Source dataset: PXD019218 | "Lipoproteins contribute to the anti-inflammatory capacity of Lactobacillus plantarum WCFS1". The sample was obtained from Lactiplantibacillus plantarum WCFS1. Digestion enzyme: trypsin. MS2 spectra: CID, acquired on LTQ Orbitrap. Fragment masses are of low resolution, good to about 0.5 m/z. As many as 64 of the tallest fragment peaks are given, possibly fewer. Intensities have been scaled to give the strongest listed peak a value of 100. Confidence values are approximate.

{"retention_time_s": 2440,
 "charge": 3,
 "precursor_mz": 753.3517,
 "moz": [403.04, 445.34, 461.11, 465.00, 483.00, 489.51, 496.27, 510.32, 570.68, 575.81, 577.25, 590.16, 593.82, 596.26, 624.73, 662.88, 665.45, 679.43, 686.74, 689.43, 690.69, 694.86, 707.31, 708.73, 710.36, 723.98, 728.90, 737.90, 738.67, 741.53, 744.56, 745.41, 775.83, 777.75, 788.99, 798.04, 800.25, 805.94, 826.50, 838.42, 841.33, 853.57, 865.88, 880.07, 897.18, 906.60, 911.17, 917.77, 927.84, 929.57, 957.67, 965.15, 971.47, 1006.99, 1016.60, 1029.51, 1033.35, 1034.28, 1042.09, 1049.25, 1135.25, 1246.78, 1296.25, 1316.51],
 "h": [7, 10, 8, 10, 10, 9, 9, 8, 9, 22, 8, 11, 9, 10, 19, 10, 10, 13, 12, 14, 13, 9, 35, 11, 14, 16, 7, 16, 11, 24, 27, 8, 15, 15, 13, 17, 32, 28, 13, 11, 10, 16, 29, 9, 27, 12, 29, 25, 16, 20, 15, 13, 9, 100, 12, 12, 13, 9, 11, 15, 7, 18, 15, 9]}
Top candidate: GYFDTLSSYDGTTDASFIAAR
Conf.: 60%
Other contenders: anything else (40%)
Precursor neutral mass: 2257.033 Da
Assignments: b19^2+ at 1006.99; b15^2+ at 798.04; y14^2+ at 737.90; b15-18^2+ at 788.99; b4 at 483.00; b16^2+ at 841.33; b18^2+ at 971.47; y5 at 577.25; y14-18^2+ at 728.90